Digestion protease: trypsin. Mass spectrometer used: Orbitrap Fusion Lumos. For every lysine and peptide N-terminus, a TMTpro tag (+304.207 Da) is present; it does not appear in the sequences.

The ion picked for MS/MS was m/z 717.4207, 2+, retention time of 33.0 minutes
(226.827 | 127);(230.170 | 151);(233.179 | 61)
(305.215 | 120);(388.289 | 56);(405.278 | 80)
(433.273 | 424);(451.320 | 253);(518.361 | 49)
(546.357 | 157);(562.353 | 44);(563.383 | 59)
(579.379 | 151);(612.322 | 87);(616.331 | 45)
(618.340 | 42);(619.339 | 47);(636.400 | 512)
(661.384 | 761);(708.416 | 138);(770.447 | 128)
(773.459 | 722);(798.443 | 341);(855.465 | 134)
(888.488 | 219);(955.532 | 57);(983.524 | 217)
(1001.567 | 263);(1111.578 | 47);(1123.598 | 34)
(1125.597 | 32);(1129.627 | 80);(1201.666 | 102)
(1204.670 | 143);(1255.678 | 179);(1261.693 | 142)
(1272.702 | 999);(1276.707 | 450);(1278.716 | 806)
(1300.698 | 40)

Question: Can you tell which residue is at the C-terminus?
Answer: Lysine [K].

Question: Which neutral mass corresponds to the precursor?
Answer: A neutral mass of 1432.827 Da follows from (m/z − 1.00728) × 2.

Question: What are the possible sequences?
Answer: QLDHGQK (prob. 0.99)

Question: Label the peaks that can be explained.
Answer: whole tag = 305.215; a1 = 405.278; b1 = 433.273; y1 = 451.320; a2 = 518.361; b2 = 546.357; y2-NH3 = 562.353; y2 = 579.379; y3 = 636.400; b3 = 661.384; parent-H2O²⁺ = 708.416; a4 = 770.447; y4 = 773.459; b4 = 798.443; b5 = 855.465; y5 = 888.488; a6 = 955.532; b6 = 983.524; y6 = 1001.567

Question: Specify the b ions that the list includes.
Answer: b1, b2, b3, b4, b5 and b6.

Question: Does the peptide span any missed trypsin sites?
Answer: There are none.